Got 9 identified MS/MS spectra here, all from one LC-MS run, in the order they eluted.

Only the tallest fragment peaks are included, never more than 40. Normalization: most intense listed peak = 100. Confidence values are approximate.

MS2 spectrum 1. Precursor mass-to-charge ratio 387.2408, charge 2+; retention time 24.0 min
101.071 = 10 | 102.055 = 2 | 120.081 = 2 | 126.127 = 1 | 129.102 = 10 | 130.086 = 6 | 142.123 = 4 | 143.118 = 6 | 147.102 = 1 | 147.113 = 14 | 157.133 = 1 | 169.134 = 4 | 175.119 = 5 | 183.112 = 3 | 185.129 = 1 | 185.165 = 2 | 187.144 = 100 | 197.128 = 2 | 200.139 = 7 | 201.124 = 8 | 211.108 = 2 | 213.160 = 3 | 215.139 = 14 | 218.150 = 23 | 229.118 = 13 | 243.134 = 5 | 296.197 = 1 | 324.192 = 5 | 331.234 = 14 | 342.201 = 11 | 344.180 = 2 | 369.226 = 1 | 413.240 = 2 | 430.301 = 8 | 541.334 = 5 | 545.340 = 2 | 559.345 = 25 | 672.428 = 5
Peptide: TLEVLAK (confidence 0.99)
Error: -3.1 ppm
Matched intensity: 88%
Bonds covered: 6 of 6
Ion assignments: 187.144 = a2 | 559.345 = y5 | 218.150 = y2 | 331.234 = y3 | 215.139 = b2 | 147.113 = y1 | 229.118 = internal-EV | 342.201 = internal-LEV | 129.102 = y1-H2O | 430.301 = y4 | 201.124 = y2-NH3 | 200.139 = y2-H2O | 130.086 = y1-NH3 | 243.134 = internal-LE | 541.334 = y5-H2O | 672.428 = y6 | 324.192 = internal-LEV-H2O | 213.160 = internal-VL | 413.240 = internal-EVLA | 185.165 = internal-VL-CO | 344.180 = b3 | 102.055 = immonium E | 197.128 = b2-H2O | 211.108 = internal-EV-H2O | 185.129 = internal-LA | 157.133 = internal-LA-CO

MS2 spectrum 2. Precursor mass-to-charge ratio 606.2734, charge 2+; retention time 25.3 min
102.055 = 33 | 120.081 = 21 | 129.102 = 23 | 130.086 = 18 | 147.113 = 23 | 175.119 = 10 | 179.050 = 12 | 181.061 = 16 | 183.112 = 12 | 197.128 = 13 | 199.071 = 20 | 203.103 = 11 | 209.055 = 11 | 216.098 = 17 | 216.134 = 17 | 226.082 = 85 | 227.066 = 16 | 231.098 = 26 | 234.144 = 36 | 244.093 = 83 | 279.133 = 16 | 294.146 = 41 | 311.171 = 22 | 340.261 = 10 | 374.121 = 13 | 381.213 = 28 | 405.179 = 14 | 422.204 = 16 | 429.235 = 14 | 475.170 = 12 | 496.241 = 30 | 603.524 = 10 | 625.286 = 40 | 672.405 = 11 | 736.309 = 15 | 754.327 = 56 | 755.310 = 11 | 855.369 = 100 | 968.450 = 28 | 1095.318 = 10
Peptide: ENITEEDFSK (confidence 0.99)
Error: -2.6 ppm
Matched intensity: 73%
Bonds covered: 8 of 9
Ion assignments: 855.369 = y7 | 226.082 = b2-H2O | 244.093 = b2 | 754.327 = y6 | 625.286 = y5 | 234.144 = y2 | 102.055 = a1 | 496.241 = y4 | 381.213 = y3 | 968.450 = y8 | 231.098 = internal-TE | 147.113 = y1 | 129.102 = y1-H2O | 120.081 = immonium F | 130.086 = y1-NH3 | 216.098 = a2 | 216.134 = y2-H2O | 227.066 = b2-NH3 | 736.309 = y6-H2O | 374.121 = internal-EED | 475.170 = internal-TEED | 203.103 = internal-TE-CO

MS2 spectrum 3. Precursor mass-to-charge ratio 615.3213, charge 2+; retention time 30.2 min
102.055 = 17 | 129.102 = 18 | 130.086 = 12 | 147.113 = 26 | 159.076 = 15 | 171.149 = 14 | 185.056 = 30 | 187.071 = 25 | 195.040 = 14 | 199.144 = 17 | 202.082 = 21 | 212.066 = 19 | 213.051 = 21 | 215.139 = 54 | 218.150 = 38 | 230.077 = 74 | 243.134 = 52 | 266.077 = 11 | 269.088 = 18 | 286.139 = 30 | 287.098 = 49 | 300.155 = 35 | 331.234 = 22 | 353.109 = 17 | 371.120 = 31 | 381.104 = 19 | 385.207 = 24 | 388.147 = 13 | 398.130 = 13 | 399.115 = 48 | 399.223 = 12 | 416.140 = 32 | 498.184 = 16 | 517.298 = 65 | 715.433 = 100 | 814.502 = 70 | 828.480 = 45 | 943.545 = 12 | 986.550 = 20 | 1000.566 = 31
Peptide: DNGEVVVGEIAK (confidence 0.99)
Error: -1.5 ppm
Matched intensity: 84%
Bonds covered: 8 of 11
Ion assignments: 715.433 = y7 | 230.077 = b2 | 814.502 = y8 | 517.298 = y5 | 215.139 = internal-EI-CO | 243.134 = internal-EI | 287.098 = b3 | 399.115 = b4-NH3 | 218.150 = y2 | 300.155 = internal-GEI | 416.140 = b4 | 1000.566 = y10 | 286.139 = internal-GEV | 147.113 = y1 | 187.071 = internal-GE | 385.207 = internal-GEVV | 331.234 = y3 | 202.082 = a2 | 213.051 = b2-NH3 | 212.066 = b2-H2O | 269.088 = b3-H2O | 129.102 = y1-H2O | 199.144 = internal-VV | 102.055 = immonium E | 498.184 = b5-NH3 | 159.076 = internal-GE-CO | 171.149 = internal-VV-CO | 388.147 = a4 | 398.130 = b4-H2O | 943.545 = y9 | 130.086 = y1-NH3 | 399.223 = internal-VGEI

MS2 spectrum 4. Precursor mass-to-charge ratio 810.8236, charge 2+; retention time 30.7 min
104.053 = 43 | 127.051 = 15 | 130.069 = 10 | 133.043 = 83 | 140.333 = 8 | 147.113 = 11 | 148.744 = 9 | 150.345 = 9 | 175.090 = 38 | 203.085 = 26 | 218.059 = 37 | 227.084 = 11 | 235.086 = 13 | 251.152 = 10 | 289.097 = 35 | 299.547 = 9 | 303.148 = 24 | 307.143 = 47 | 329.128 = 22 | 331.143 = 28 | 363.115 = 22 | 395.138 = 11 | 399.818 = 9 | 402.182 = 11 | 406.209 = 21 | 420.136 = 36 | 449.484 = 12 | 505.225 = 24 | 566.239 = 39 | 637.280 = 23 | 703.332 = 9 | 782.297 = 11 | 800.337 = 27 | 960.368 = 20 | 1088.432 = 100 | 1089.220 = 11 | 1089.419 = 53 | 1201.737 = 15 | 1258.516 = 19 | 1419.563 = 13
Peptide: MAC(cam)GIGAC(cam)YAC(cam)VC(cam)K (confidence 0.99)
Error: -3.7 ppm
Matched intensity: 70%
Bonds covered: 11 of 13
Ion assignments: 1088.432 = y9 | 133.043 = immonium C(cam) | 307.143 = y2 | 104.053 = immonium M | 566.239 = y4 | 175.090 = a2 | 218.059 = internal-C(cam)G | 420.136 = b4 | 289.097 = internal-AC(cam)G | 331.143 = internal-C(cam)GI | 800.337 = y6 | 203.085 = b2 | 637.280 = y5 | 363.115 = b3 | 406.209 = y3 | 960.368 = y7 | 1258.516 = y11 | 395.138 = internal-AC(cam)Y | 402.182 = internal-AC(cam)GI | 147.113 = y1

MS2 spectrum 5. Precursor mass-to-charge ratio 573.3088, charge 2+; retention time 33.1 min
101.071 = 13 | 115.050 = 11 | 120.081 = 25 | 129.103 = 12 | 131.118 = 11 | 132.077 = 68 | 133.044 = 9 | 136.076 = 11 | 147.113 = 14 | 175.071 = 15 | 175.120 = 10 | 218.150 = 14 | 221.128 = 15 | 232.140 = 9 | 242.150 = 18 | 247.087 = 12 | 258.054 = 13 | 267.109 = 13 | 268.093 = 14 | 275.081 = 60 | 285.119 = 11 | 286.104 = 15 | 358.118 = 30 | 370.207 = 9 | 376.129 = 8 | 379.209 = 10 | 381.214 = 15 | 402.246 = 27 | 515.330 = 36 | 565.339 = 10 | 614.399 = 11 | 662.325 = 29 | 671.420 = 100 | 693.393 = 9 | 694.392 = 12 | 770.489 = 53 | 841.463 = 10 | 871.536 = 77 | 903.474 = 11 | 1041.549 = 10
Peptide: NC(cam)TVGVIGLGR (confidence 0.99)
Error: +0.7 ppm
Matched intensity: 53%
Bonds covered: 8 of 10
Ion assignments: 671.420 = y7 | 871.536 = y9 | 275.081 = b2 | 770.489 = y8 | 515.330 = y5 | 358.118 = b3-H2O | 402.246 = y4 | 258.054 = b2-NH3 | 247.087 = a2 | 614.399 = y6 | 175.120 = y1 | 232.140 = y2 | 133.044 = immonium C(cam) | 376.129 = b3

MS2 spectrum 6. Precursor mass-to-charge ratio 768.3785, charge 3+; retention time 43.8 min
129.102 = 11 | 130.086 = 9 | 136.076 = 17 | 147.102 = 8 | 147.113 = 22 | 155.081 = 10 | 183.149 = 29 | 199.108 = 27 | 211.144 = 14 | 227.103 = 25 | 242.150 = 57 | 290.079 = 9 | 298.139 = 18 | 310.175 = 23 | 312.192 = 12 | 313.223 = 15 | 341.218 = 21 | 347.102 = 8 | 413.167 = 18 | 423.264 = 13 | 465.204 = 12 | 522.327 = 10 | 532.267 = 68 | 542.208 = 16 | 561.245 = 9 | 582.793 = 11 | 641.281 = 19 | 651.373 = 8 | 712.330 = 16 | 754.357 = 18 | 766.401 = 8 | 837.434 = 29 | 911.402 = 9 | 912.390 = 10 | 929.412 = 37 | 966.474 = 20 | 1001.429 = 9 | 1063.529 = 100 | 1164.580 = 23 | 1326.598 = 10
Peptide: AGIVC(cam)EGANGPITPEADEVLYK (confidence 0.99)
Error: -0.6 ppm
Matched intensity: 90%
Bonds covered: 13 of 21
Ion assignments: 1063.529 = y9 | 532.267 = y9(2+) | 242.150 = b3 | 929.412 = b10 | 183.149 = internal-PI-CO | 837.434 = y7 | 199.108 = internal-TP | 227.103 = internal-PE | 310.175 = y2 | 1164.580 = y10 | 147.113 = y1 | 341.218 = b4 | 966.474 = y8 | 641.281 = internal-PEADEV | 298.139 = internal-PEA | 413.167 = internal-PEAD | 136.076 = immonium Y | 542.208 = internal-PEADE | 313.223 = a4 | 211.144 = internal-PI | 423.264 = y3 | 312.192 = internal-PIT | 582.793 = y10(2+) | 129.102 = y1-H2O | 912.390 = b10-NH3 | 522.327 = y4 | 155.081 = internal-GP | 290.079 = internal-C(cam)E | 130.086 = y1-NH3 | 911.402 = b10-H2O | 651.373 = y5 | 766.401 = y6 | 347.102 = internal-C(cam)EG

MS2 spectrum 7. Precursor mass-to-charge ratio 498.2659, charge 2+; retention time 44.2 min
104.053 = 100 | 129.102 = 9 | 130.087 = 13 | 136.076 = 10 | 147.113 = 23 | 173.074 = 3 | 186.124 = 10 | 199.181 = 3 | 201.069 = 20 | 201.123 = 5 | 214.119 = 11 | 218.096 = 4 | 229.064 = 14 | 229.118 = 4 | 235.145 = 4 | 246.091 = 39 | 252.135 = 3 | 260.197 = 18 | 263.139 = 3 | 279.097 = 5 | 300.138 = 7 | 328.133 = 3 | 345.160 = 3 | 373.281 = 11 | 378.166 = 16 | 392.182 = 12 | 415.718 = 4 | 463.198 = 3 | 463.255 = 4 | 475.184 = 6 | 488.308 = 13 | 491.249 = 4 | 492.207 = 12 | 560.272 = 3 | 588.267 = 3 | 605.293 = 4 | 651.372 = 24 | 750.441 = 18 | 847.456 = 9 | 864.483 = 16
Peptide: MNVYDIIK (confidence 0.99)
Error: +1.5 ppm
Matched intensity: 87%
Bonds covered: 7 of 7
Ion assignments: 104.053 = immonium M | 246.091 = b2 | 651.372 = y5 | 147.113 = y1 | 750.441 = y6 | 260.197 = y2 | 864.483 = y7 | 378.166 = internal-VYD | 229.064 = b2-NH3 | 488.308 = y4 | 130.087 = y1-NH3 | 492.207 = internal-NVYD | 392.182 = internal-YDI | 214.119 = internal-NV | 373.281 = y3 | 186.124 = internal-NV-CO | 136.076 = immonium Y | 129.102 = y1-H2O | 847.456 = y7-NH3 | 201.123 = internal-DI-CO | 279.097 = internal-YD | 229.118 = internal-DI | 491.249 = internal-VYDI | 218.096 = a2 | 235.145 = internal-VY-CO | 263.139 = internal-VY | 345.160 = b3 | 328.133 = b3-NH3

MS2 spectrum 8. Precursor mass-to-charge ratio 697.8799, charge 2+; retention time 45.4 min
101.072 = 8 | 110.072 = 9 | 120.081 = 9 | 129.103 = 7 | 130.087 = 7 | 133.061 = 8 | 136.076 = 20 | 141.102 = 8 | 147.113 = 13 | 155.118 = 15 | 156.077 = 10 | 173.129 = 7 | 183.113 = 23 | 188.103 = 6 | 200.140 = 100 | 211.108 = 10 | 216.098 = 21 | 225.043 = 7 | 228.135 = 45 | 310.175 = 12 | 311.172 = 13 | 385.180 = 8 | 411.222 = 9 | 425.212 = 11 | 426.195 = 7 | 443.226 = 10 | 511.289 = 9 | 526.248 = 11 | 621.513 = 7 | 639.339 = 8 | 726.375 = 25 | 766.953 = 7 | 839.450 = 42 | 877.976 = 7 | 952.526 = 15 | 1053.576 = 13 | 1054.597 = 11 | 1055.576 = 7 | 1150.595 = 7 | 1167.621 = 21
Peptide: NLNTIISIDTYK (confidence 0.99)
Error: -0.0 ppm
Matched intensity: 71%
Bonds covered: 10 of 11
Ion assignments: 200.140 = a2 | 228.135 = b2 | 839.450 = y7 | 726.375 = y6 | 216.098 = internal-NT | 1167.621 = y10 | 136.076 = immonium Y | 952.526 = y8 | 1053.576 = y9 | 147.113 = y1 | 310.175 = y2 | 526.248 = y4 | 425.212 = b4-H2O | 443.226 = b4 | 211.108 = b2-NH3 | 411.222 = y3 | 639.339 = y5 | 1150.595 = y10-NH3 | 426.195 = b4-NH3 | 129.103 = y1-H2O | 130.087 = y1-NH3 | 188.103 = internal-NT-CO

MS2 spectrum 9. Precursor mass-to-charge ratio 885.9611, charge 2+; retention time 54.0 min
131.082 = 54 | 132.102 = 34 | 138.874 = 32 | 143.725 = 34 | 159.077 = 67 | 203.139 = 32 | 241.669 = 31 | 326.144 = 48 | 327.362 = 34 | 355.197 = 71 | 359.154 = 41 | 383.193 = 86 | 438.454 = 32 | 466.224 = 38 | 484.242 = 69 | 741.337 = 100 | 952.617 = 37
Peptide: (pyro)-QSAITQEITEIVGGASAL (confidence 0.90)
Error: +1.7 ppm
Matched intensity: 70%
Bonds covered: 5 of 17
Ion assignments: 741.337 = b7 | 383.193 = b4 | 355.197 = a4 | 484.242 = b5 | 159.077 = internal-SA | 131.082 = internal-SA-CO | 359.154 = internal-TQE | 466.224 = b5-H2O | 132.102 = y1 | 203.139 = y2

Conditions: The digest was prepared with trypsin. The spectra come from Q Exactive HF, and fragmentation was by HCD.